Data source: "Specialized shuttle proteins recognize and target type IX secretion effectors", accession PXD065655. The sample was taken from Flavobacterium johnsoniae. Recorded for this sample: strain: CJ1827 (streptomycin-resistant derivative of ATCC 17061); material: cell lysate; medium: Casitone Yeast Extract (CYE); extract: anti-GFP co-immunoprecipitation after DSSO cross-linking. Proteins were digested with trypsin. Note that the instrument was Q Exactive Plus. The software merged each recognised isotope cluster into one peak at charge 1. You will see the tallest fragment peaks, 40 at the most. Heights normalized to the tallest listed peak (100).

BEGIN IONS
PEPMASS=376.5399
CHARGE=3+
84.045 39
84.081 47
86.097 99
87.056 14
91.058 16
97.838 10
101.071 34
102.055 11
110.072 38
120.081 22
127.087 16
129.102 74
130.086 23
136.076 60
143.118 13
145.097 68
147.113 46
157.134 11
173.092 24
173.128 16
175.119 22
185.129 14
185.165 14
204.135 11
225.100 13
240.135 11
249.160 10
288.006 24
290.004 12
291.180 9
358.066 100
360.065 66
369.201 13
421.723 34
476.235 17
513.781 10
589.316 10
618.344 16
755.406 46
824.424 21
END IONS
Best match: TALSHTEIQK - high, 99%
Modifications: none
Chemical formula: C48H82N14O17
Matched intensity: 56%
Cleavages seen: 6 of 9
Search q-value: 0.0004
From protein: Fur family transcriptional regulator, ferric uptake regulator (SAMN05444388_108109, A0A1M6PK40)
Residues: 22-31
Species: Flavobacterium johnsoniae
Observed mass: 1126.598 Da
Stretches of unproven order: T6-Q9
Explained peaks: 147.113 [y1] | 618.344 [y5] | 755.406 [y6] | 421.723 [y7++] | 513.781 [y9++] | 173.092 [b2] | 129.102 [y1-H2O] | 130.086 [y1-NH3] | 369.201 [y6-H2O++] | 824.424 [y7-H2O] | 145.097 [a2] | 84.045 [immonium E-H2O] | 84.081 [immonium K-NH3] | 86.097 [immonium L/I] | 101.071 [immonium Q] | 102.055 [immonium E] | 110.072 [immonium H]